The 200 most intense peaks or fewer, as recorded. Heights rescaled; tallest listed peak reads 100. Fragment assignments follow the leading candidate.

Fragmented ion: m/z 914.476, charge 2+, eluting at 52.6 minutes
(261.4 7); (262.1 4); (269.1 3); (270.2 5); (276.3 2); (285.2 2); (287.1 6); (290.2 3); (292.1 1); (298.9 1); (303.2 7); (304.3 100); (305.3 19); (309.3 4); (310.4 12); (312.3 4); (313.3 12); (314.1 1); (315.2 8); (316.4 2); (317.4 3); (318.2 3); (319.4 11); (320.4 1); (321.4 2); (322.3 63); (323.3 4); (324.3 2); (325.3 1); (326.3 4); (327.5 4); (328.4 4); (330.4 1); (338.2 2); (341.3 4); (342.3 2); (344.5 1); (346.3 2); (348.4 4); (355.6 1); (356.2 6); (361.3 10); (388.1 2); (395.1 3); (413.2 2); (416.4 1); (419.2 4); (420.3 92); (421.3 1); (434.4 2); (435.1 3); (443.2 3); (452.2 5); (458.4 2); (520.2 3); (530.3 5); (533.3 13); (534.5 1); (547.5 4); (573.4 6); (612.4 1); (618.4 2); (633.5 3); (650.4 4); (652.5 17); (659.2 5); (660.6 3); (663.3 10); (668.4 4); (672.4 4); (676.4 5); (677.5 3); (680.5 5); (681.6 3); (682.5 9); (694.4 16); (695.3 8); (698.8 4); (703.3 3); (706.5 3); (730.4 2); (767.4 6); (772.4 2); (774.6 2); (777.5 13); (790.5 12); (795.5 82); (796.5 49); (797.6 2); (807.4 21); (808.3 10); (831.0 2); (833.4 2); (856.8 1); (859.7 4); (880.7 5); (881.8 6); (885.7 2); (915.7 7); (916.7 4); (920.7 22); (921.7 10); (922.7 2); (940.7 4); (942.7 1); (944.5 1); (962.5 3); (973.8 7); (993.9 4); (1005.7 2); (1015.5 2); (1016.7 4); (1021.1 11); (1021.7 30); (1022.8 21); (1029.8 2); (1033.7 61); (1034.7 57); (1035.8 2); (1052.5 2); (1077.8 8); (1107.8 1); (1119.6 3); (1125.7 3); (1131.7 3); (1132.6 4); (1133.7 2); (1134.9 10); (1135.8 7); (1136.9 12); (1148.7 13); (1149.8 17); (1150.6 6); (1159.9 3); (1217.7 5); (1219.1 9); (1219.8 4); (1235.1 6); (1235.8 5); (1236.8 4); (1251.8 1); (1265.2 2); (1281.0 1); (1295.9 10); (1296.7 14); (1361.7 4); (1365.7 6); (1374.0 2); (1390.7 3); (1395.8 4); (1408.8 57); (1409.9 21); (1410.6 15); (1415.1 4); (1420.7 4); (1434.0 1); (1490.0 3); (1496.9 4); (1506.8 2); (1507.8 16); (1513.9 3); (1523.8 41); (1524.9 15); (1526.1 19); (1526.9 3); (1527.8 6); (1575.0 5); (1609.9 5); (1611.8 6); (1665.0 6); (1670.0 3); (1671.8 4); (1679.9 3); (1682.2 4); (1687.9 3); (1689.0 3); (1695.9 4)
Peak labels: [(304.3, "y2"), (694.4, "y5"), (807.4, "y6"), (920.7, "y7"), (1033.7, "y8"), (1148.7, "y9"), (1295.9, "y10"), (1408.8, "y11"), (420.3, "b1"), (533.3, "b2"), (680.5, "b3"), (795.5, "b4"), (1021.7, "b6"), (1134.9, "b7"), (1235.8, "b8"), (1395.8, "b9"), (1524.9, "b10"), (676.4, "y5-H2O"), (790.5, "y6-NH3"), (1015.5, "y8-H2O"), (1016.7, "y8-NH3"), (777.5, "b4-H2O"), (1217.7, "b8-H2O"), (652.5, "a3"), (767.4, "a4"), (1496.9, "a10"), (421.3, "b1 isotope"), (534.5, "b2 isotope"), (681.6, "b3 isotope"), (695.3, "y5 isotope"), (796.5, "b4 isotope"), (808.3, "y6 isotope"), (921.7, "y7 isotope"), (1022.8, "b6 isotope"), (1135.8, "b7 isotope"), (1236.8, "b8 isotope"), (1409.9, "y11 isotope")]
ID: (+304.21)-DLFDLILTC(+57.02)EER
ID confidence: 99%
Calculated monoisotopic mass: 1826.9391 Da
Matched intensity: 50%
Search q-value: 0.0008
Precursor neutral mass: 1826.937 Da

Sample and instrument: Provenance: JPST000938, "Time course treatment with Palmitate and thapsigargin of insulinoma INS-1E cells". Material from Rattus rattus was analysed. Sample conditions: material: INS-1E insulinoma cells; strain: INS-1E. Enzyme used for proteolysis: trypsin. The mass spectrometer used was LTQ Orbitrap Velos, with CID as the fragmentation method. The fragment scans are low resolution (about ±0.5 m/z).